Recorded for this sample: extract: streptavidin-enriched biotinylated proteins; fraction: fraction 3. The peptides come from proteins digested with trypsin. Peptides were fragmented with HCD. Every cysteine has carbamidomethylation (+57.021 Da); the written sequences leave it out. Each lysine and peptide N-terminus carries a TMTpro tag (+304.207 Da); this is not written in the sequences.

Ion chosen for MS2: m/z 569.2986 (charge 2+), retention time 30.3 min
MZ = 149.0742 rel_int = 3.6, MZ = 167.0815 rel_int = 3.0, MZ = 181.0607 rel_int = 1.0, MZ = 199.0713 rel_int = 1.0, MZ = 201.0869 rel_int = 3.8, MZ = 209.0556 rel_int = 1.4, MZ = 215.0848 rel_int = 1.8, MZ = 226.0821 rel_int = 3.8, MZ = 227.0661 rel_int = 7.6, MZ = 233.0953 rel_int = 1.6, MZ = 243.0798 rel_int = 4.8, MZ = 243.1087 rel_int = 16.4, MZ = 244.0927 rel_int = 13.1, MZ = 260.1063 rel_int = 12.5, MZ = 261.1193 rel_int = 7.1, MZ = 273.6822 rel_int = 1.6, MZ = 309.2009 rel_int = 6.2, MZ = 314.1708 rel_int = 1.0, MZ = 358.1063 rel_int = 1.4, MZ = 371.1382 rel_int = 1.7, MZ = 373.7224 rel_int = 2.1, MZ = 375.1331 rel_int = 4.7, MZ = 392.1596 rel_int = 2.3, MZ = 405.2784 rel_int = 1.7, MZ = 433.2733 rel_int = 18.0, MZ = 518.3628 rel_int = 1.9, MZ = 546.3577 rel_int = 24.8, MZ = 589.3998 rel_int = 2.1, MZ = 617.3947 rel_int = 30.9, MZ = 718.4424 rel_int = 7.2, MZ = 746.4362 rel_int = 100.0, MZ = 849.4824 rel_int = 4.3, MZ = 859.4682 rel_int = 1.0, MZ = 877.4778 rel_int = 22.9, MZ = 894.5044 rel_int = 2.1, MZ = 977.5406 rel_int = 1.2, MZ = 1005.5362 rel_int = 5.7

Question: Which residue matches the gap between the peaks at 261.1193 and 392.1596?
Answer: The spacing of 131.0403 matches methionine (M), whose residue mass is 131.0405.

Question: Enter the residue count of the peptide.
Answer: Its length is 7 residues.

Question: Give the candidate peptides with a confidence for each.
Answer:
* QLAEMQN (very high, 99%)

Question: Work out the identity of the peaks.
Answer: 201.09 internal-AE, 243.11 y2-H2O, 244.09 y2-NH3, 260.11 internal-MQ, 261.12 y2, 314.17 internal-LAE, 375.13 y3-NH3, 392.16 y3, 405.28 a1, 433.27 b1, 518.36 a2, 546.36 b2, 589.40 a3, 617.39 b3, 718.44 a4, 746.44 b4, 849.48 a5, 859.47 b5-H2O, 877.48 b5, 977.54 a6, 1005.54 b6